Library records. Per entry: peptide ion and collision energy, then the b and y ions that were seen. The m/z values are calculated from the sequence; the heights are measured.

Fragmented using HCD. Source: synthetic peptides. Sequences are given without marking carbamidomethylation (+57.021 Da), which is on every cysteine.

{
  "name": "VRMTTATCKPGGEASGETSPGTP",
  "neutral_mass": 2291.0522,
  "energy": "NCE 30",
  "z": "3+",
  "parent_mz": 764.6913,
  "peak_mz": [116.071, 217.118, 256.177, 274.140, 371.193, 488.265, 573.792, 589.313, 660.350, 695.334, 730.853, 761.397, 766.338, 774.369, 802.880, 867.401, 917.925, 921.428, 953.428, 961.441, 1038.478, 1049.523, 1089.002, 1146.576, 1203.597, 1389.661],
  "intensity": [100.0, 11.9, 4.7, 1.7, 26.0, 5.8, 2.0, 9.7, 21.4, 4.8, 6.8, 22.5, 2.2, 10.9, 10.0, 34.9, 18.8, 31.4, 20.2, 52.2, 14.0, 37.8, 13.9, 2.3, 3.1, 2.2],
  "annotation": ["y1", "y2", "b2", "y3", "y4", "b4", "b10 2+", "b5", "b6", "b13 2+", "b14 2+", "b7", "y16 2+", "b15 2+", "b16 2+", "b17 2+", "b18 2+", "b8", "y20 2+", "b19 2+", "b21 2+", "b9", "b22 2+", "b10", "b11", "b13"]
}

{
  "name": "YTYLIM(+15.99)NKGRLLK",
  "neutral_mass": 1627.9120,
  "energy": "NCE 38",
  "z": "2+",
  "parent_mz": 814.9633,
  "peak_mz": [147.113, 260.197, 265.118, 373.281, 428.182, 488.292, 541.266, 586.404, 628.826, 714.498, 828.541, 975.577, 1088.661],
  "intensity": [38.8, 16.1, 100.0, 6.4, 36.1, 7.5, 14.5, 43.4, 7.8, 23.6, 42.8, 23.6, 12.9],
  "annotation": ["y1", "y2", "b2", "y3", "b3", "y8 2+", "b4", "y5", "b10 2+", "y6", "y7", "y8", "y9"]
}

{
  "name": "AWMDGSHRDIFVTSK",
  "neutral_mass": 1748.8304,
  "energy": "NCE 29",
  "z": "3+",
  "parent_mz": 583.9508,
  "peak_mz": [147.113, 234.145, 258.124, 335.193, 434.261, 483.274, 551.804, 581.329, 623.831, 658.796, 681.344, 694.413, 746.864, 839.904],
  "intensity": [4.2, 6.0, 25.0, 6.7, 0.8, 0.6, 0.5, 1.7, 17.7, 1.5, 29.5, 1.8, 100.0, 5.9],
  "annotation": ["y1", "y2", "b2", "y3", "y4", "y8 2+", "y9 2+", "y5", "y11 2+", "b11 2+", "y12 2+", "y6", "y13 2+", "y14 2+"]
}

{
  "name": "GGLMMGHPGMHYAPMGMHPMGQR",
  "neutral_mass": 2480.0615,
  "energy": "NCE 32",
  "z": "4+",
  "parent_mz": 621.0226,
  "peak_mz": [115.050, 175.119, 228.134, 294.650, 359.175, 360.199, 363.179, 381.174, 457.210, 491.239, 504.893, 522.730, 548.574, 553.738, 567.581, 571.257, 586.246, 588.292, 599.932, 606.775, 635.270, 645.618, 664.625, 670.788, 684.296, 688.307, 708.305, 725.351, 751.985, 756.836, 789.680, 813.346, 822.357, 850.867, 856.392, 878.866, 899.394, 913.413, 947.396, 969.410, 996.434, 1044.454, 1061.954, 1106.469, 1141.506, 1212.527, 1212.543, 1269.533, 1340.570, 1375.607],
  "intensity": [1.8, 9.2, 49.0, 19.8, 9.7, 6.4, 14.0, 2.7, 2.9, 10.1, 7.6, 5.7, 1.5, 8.2, 4.5, 63.0, 8.2, 100.0, 61.1, 25.8, 3.5, 9.0, 26.9, 5.8, 6.3, 11.8, 50.8, 16.9, 32.3, 10.8, 1.5, 8.0, 2.9, 4.6, 1.7, 3.2, 59.7, 13.2, 1.3, 4.7, 2.5, 5.3, 1.4, 2.3, 31.3, 9.3, 9.3, 1.2, 2.9, 4.4],
  "annotation": ["b2", "y1", "b3", "y5 2+", "b4", "y3", "y6 2+", "y10 3+", "y8 2+", "y4", "y13 3+", "y9 2+", "y14 3+", "b11 2+", "y15 3+", "y10 2+", "b17 3+", "y5", "y16 3+", "y11 2+", "b12 2+", "y17 3+", "y18 3+", "b13 2+", "b7", "y12 2+", "y19 3+", "y6", "y20 3+", "y13 2+", "y21 3+", "b16 2+", "y14 2+", "y15 2+", "y7", "b17 2+", "y16 2+", "y8", "b18 2+", "b10", "y18 2+", "y9", "y19 2+", "b11", "y10", "y22 2+", "y11", "b12", "b13", "y12"]
}

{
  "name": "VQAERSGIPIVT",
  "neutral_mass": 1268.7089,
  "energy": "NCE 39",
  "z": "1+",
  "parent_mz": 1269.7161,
  "peak_mz": [219.134, 228.134, 299.171, 428.214, 429.271, 584.315, 671.347, 728.369, 841.453, 842.509, 938.505, 1042.589, 1051.589, 1150.658, 1170.648],
  "intensity": [14.0, 100.0, 54.2, 23.8, 23.0, 57.1, 12.3, 36.7, 22.5, 29.3, 5.7, 5.2, 19.5, 17.7, 4.5],
  "annotation": ["y2", "b2", "b3", "b4", "y4", "b5", "b6", "b7", "b8", "y8", "b9", "y10", "b10", "b11", "y11"]
}

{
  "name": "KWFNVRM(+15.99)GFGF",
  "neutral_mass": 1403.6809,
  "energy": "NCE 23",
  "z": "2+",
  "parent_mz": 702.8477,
  "peak_mz": [166.086, 223.108, 315.182, 462.250, 591.797, 620.308, 638.800, 730.334, 943.445, 1090.514, 1276.593],
  "intensity": [55.5, 15.1, 15.3, 15.1, 40.0, 62.7, 41.0, 22.7, 38.4, 100.0, 64.4],
  "annotation": ["y1", "y2", "b2", "b3", "b9 2+", "b10 2+", "y10 2+", "y6", "y8", "y9", "y10"]
}

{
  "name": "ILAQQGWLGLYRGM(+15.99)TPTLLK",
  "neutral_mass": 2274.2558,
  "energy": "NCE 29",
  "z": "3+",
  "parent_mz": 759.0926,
  "peak_mz": [147.113, 227.175, 260.197, 298.213, 373.281, 426.271, 516.797, 554.330, 571.381, 598.329, 611.351, 654.871, 683.382, 739.924, 797.430, 832.963, 852.948, 861.474, 876.486, 901.475, 925.503, 989.533, 1008.540, 1025.051, 1032.587, 1081.593, 1365.756, 1478.840],
  "intensity": [12.7, 67.8, 12.4, 12.7, 3.5, 8.0, 2.2, 5.5, 7.7, 6.5, 3.5, 2.6, 30.6, 26.5, 2.7, 16.1, 2.4, 76.0, 4.1, 1.7, 63.1, 30.0, 3.0, 100.0, 2.8, 14.3, 3.4, 1.6],
  "annotation": ["y1", "b2", "y2", "b3", "y3", "b4", "y9 2+", "b5", "y5", "y10 2+", "b6", "y11 2+", "y12 2+", "y13 2+", "b7", "y14 2+", "b15 2+", "y15 2+", "y8", "b16 2+", "y16 2+", "y17 2+", "b18 2+", "y18 2+", "y9", "y19 2+", "y12", "y13"]
}

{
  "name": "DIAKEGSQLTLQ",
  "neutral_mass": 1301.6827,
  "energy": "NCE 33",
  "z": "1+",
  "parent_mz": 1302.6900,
  "peak_mz": [147.076, 229.118, 260.160, 300.155, 361.208, 428.250, 474.292, 557.293, 602.351, 614.314, 701.346, 746.404, 829.405, 875.447, 942.489, 1003.542, 1043.537, 1074.579, 1156.621, 1187.663],
  "intensity": [22.3, 45.4, 11.2, 35.4, 10.2, 27.1, 8.6, 100.0, 5.1, 49.1, 25.6, 3.3, 37.8, 5.6, 46.4, 30.2, 30.8, 17.9, 35.3, 4.7],
  "annotation": ["y1", "b2", "y2", "b3", "y3", "b4", "y4", "b5", "y5", "b6", "b7", "y7", "b8", "y8", "b9", "y9", "b10", "y10", "b11", "y11"]
}